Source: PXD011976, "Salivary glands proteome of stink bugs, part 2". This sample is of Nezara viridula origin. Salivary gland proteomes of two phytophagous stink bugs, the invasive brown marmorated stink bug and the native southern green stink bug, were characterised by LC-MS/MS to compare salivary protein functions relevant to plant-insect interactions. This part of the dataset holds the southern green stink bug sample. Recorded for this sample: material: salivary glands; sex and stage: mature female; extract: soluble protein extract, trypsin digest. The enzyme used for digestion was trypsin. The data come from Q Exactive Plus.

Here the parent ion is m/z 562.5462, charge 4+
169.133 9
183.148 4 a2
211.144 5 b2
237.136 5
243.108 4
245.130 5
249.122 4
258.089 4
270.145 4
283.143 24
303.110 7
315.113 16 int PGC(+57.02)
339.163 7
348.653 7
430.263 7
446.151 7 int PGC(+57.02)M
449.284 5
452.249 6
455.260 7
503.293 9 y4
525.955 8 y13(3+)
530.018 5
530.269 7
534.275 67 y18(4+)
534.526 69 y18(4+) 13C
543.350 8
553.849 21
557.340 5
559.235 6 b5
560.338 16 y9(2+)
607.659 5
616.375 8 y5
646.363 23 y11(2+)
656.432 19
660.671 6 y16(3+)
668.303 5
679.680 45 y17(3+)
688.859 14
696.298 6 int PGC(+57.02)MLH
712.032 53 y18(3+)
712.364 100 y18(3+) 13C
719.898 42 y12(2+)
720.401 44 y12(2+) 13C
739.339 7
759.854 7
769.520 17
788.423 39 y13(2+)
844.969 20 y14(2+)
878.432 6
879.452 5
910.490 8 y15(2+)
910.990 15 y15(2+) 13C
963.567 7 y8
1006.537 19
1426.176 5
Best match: IPGC(+57.02)MLHFGDRPIHITLNR (confidence 99%)
PTMs: carbamidomethylation on C4
Precursor error: -0.4 ppm
Explained intensity: 71%
Bond coverage: 12 of 18
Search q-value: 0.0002
Protein match: TraB domain-containing protein (NEZAVI_LOCUS13166, A0A9P0MUE7)
Location: 165-183
Observed mass: 2246.156 Da
Residues the ladder does not order: G9-D10, P12-H14, T16-R19